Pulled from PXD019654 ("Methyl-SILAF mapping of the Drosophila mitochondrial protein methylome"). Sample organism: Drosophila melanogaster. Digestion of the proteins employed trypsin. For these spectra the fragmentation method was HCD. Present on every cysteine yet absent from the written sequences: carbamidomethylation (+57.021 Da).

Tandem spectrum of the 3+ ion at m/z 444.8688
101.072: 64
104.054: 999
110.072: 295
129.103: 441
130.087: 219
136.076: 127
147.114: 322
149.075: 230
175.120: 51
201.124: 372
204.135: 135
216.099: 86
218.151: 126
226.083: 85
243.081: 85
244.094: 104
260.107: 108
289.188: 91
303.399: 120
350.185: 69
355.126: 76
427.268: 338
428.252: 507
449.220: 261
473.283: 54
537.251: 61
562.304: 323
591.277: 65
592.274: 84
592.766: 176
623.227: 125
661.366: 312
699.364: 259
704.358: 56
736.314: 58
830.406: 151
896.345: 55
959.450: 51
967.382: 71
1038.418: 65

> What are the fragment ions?
147.114 -> y(1) | 218.151 -> y(2) | 289.188 -> y(3) | 449.220 -> y(4) | 562.304 -> y(5) | 699.364 -> y(6) | 350.185 -> y(6)++ | 830.406 -> y(7) | 959.450 -> y(8) | 537.251 -> y(9)++ | 260.107 -> b(2) | 129.103 -> y(1)-H2O | 130.087 -> y(1)-NH3 | 201.124 -> y(2)-NH3 | 592.274 -> y(10)-H2O++ | 592.766 -> y(10)-NH3++ | 243.081 -> b(2)-NH3 | 216.099 -> int. NE-CO | 226.083 -> int. NE-H2O | 244.094 -> int. NE | 101.072 -> Imm-Q | 104.054 -> Imm-M | 110.072 -> Imm-H

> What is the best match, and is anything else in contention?
1. MQNEMHLCAAK | 0.99